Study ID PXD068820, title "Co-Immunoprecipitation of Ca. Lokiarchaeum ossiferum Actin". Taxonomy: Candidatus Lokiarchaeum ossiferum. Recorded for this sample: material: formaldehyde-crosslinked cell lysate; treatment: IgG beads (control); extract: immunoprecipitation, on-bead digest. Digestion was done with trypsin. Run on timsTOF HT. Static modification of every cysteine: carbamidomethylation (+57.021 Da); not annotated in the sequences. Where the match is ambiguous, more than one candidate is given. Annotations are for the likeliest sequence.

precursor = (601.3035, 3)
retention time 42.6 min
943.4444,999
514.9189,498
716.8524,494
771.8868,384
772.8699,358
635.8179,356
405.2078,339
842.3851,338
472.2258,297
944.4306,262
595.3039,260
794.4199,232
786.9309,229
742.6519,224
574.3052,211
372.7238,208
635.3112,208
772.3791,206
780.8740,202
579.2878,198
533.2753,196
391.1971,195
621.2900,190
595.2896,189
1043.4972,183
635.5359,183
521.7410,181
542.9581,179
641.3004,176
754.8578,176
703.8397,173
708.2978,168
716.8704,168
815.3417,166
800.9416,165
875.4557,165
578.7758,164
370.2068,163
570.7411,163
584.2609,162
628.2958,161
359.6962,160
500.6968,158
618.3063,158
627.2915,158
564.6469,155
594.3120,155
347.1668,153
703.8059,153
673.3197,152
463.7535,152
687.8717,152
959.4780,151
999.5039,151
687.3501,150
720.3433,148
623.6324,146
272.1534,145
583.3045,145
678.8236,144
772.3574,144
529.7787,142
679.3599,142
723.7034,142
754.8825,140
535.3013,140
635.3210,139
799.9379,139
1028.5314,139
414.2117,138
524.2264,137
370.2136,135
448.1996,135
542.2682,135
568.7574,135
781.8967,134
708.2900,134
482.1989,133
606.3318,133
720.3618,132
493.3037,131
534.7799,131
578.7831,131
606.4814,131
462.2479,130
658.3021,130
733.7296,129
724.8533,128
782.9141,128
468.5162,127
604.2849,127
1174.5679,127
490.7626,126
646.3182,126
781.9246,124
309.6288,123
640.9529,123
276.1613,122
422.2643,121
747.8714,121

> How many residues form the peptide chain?
The peptide is 16 residues long.

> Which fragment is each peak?
y2 (276.1613), y3 (405.2078), y4 (542.2682), y7 (842.3851), y8 (943.4444), y8^2+ (472.2258), y10^2+ (578.7758), y11^2+ (635.3210), y12^2+ (716.8524), y13^2+ (780.8740), b4 (370.2068), b5 (533.2753), y13-H2O^2+ (771.8868), y13-NH3^2+ (772.3574), b14-H2O^2+ (754.8578), precursor-H2O^3+ (595.3039), int. YIN (391.1971)

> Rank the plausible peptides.
AGIQYINVTGGWHETR (secure, 99%)